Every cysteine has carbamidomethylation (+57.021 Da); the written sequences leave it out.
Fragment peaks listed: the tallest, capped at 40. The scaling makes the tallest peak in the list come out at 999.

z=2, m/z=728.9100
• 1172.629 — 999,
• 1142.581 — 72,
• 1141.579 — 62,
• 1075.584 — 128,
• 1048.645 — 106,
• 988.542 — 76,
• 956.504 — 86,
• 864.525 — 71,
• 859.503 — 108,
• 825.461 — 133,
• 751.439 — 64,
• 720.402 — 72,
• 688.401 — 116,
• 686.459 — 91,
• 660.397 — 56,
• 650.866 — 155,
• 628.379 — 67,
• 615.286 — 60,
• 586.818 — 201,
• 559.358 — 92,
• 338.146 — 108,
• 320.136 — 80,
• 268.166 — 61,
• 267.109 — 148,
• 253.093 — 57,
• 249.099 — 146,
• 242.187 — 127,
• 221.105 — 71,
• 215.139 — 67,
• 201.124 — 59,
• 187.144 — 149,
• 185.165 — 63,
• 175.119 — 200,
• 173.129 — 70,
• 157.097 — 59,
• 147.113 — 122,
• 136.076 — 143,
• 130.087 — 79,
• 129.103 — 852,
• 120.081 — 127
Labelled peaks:
129.103: a1+
157.097: b1+
175.119: y1+
187.144: internal TI-CO
215.139: internal TI
268.166: b2-NH3+
559.358: y5+
586.818: y11++
650.866: y12++
720.402: precursor-NH3++
859.503: y8+
988.542: y9+
1075.584: y10+
1172.629: y11+
Peptide: [Carbamyl]-IKPSESNVTILGR 99%
Modifications: carbamylation on the N-terminus | Monoisotopic mass: 1455.8045 Da | Precursor mass error: +0.6 ppm | Cleavages seen: 7 of 12 | Species: Homo sapiens
Looks chimeric with: VTLGQMHGLLTER (2+), giving b2+ 201.124, y6+ 688.401, y7+ 825.461, y8+ 956.504, y10+ 1141.579

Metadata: Sample species: Homo sapiens. Sample details: run type: fraction series; strain: HEK293; material: cells; dose: 250 µg peptide; fraction: 06. Enzyme used for proteolysis: trypsin. Peptide fragmentation: HCD.